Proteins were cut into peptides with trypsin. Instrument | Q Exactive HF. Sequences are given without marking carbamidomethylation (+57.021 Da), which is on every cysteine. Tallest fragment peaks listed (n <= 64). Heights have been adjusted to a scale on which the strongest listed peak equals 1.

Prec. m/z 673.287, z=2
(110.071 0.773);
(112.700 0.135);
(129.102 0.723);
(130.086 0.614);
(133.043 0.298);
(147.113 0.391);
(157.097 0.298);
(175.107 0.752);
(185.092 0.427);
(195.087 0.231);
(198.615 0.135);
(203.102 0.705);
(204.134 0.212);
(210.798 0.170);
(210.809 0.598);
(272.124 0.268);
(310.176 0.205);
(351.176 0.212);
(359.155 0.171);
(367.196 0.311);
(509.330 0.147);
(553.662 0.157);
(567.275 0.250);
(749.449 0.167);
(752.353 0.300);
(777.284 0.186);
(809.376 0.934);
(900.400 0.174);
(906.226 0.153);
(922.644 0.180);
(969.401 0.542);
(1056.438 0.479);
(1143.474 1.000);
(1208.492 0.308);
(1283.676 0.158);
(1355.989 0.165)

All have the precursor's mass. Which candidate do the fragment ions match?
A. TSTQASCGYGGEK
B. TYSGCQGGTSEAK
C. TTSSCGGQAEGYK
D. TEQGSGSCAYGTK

C, sequence TTSSCGGQAEGYK.

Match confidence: 99%
Peak labels: 147.113: y1, 310.176: y2, 367.196: y3, 567.275: y5, 752.353: y7, 809.376: y8, 969.401: y9, 1056.438: y10, 1143.474: y11, 203.102: b2, 129.102: y1-H2O, 130.086: y1-NH3, 185.092: b2-H2O, 272.124: b3-H2O, 359.155: b4-H2O, 175.107: a2, 133.043: imm. C(cam)